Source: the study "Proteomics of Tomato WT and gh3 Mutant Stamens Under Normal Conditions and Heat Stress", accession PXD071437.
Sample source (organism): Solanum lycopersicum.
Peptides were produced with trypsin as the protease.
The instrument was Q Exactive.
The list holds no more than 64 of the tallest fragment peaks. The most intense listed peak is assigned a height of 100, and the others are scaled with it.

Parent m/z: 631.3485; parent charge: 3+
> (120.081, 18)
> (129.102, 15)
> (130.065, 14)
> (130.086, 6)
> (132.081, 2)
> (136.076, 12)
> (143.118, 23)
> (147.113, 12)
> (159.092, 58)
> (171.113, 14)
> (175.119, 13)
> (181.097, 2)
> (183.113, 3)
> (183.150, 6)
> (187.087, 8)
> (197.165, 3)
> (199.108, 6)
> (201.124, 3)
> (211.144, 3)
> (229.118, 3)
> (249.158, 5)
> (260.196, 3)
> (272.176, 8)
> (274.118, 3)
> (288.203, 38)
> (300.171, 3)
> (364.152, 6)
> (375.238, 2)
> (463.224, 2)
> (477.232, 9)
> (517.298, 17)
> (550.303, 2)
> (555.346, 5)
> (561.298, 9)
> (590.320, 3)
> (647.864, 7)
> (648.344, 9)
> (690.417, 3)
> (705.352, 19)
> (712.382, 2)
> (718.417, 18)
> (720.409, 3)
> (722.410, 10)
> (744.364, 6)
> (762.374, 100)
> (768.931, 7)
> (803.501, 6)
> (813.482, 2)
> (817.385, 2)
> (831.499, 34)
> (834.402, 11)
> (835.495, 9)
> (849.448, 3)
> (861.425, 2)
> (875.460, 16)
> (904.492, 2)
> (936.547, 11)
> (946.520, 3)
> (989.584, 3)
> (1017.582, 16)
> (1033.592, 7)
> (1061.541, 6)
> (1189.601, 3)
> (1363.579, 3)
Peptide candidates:
#1 KIIAEYIWIGGSGTDLR (confidence 99%)
PTMs: none; Formula: C87H138N22O25; Cleavages seen: 10 of 16; Protein match: Glutamine synthetase (LOC101261030, A0A3Q7GIP0); Protein positions: 18-34; Precursor neutral mass: 1891.024 Da
Interpreted peaks:
> (120.081, 18) n/a
> (129.102, 15) n/a
> (130.065, 14) n/a
> (130.086, 6) n/a
> (132.081, 2) n/a
> (136.076, 12) immonium Y
> (143.118, 23) internal IG-CO
> (147.113, 12) n/a
> (159.092, 58) immonium W
> (171.113, 14) internal IG
> (175.119, 13) y1+
> (181.097, 2) n/a
> (183.113, 3) n/a
> (183.150, 6) n/a
> (187.087, 8) n/a
> (197.165, 3) n/a
> (199.108, 6) n/a
> (201.124, 3) internal DL-CO
> (211.144, 3) n/a
> (229.118, 3) internal DL
> (249.158, 5) n/a
> (260.196, 3) n/a
> (272.176, 8) internal IW-CO
> (274.118, 3) n/a
> (288.203, 38) y2+
> (300.171, 3) internal IW
> (364.152, 6) internal AEY
> (375.238, 2) n/a
> (463.224, 2) n/a
> (477.232, 9) internal IAEY
> (517.298, 17) n/a
> (550.303, 2) n/a
> (555.346, 5) b5+
> (561.298, 9) y5+
> (590.320, 3) n/a
> (647.864, 7) n/a
> (648.344, 9) y6+
> (690.417, 3) a6+
> (705.352, 19) y7+
> (712.382, 2) n/a
> (718.417, 18) b6+
> (720.409, 3) n/a
> (722.410, 10) n/a
> (744.364, 6) y8-H2O+
> (762.374, 100) y8+
> (768.931, 7) n/a
> (803.501, 6) a7+
> (813.482, 2) b7-H2O+
> (817.385, 2) n/a
> (831.499, 34) b7+
> (834.402, 11) n/a
> (835.495, 9) n/a
> (849.448, 3) n/a
> (861.425, 2) n/a
> (875.460, 16) y9+
> (904.492, 2) n/a
> (936.547, 11) n/a
> (946.520, 3) precursor++
> (989.584, 3) a8+
> (1017.582, 16) b8+
> (1033.592, 7) n/a
> (1061.541, 6) y10+
> (1189.601, 3) n/a
> (1363.579, 3) n/a
Probable second peptide in the scan: GENKEYLPIEGLAAFNK (3+, m/z 631.66): 147.113 -> y1+, 550.303 -> y5+, 720.409 -> y7+, 834.402 -> b7+, 849.448 -> y8+